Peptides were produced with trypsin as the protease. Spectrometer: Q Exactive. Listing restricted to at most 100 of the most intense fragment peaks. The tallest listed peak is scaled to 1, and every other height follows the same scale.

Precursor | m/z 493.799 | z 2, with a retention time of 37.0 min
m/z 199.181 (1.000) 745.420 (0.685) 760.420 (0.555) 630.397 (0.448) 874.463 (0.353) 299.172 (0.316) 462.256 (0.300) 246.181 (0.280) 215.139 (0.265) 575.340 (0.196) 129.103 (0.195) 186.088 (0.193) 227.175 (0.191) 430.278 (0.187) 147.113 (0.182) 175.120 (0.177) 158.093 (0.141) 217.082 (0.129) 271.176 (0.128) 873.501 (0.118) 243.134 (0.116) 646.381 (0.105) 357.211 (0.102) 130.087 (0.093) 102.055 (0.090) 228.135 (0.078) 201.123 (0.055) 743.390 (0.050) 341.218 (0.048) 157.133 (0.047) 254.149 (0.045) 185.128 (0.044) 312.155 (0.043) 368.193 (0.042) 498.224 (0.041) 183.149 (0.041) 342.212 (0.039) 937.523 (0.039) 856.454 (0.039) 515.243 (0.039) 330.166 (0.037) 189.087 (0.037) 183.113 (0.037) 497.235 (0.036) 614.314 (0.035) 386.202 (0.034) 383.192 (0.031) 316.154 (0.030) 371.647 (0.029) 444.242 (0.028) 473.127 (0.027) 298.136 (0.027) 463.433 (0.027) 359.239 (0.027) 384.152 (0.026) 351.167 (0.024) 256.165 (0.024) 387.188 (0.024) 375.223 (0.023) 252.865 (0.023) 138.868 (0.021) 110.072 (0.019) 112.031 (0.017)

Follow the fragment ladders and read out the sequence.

The uncharged mass of the precursor at m/z 493.799 (2+) is 985.583 Da.

y ladder (C-terminus first), start = water + proton (19.018):
y1 147.113: +128.095 = K
y2 246.181: +99.068 = V
y3 375.223: +129.042 = E
y4 462.256: +87.033 = S
y5 575.340: +113.084 = L/I
y6 646.381: +71.041 = A
y7 760.420: +114.039 = N
y8 873.501: +113.081 = L/I
Delta mass, final y ion to intact peptide (MH+): 113.09 = L/I

Stepping through the b ions from the N-terminus, beginning from a proton (1.007):
b2 227.175: +226.168 = possibly L/I + L/I
b3 341.218: +114.043 = N

Peptide matched to the spectrum: IINALSEVK, computed mass 985.581 Da. The mass differences alone cannot distinguish L from I.

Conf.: 0.99
Annotated peaks: 102.055 imm. E, 129.103 y1-H2O, 130.087 y1-NH3, 147.113 y1, 157.133 internal-AL-CO, 158.093 internal-NA-CO, 183.113 internal-LS-H2O, 185.128 internal-AL, 186.088 internal-NA, 189.087 internal-SE-CO, 199.181 a2, 201.123 internal-LS, 217.082 internal-SE, 227.175 b2, 228.135 internal-IN, 246.181 y2, 299.172 internal-INA, 312.155 internal-LSE-H2O, 330.166 internal-LSE, 341.218 b3, 357.211 y3-H2O, 375.223 y3, 386.202 internal-NALS, 444.242 y4-H2O, 462.256 y4, 575.340 y5, 646.381 y6, 743.390 y7-NH3, 760.420 y7, 873.501 y8
Apparently also in the isolation window: IEDSIAALR [z=2] - 175.120 y1, 243.134 b2, 359.239 y3, 430.278 y4, 630.397 y6, 745.420 y7, 874.463 y8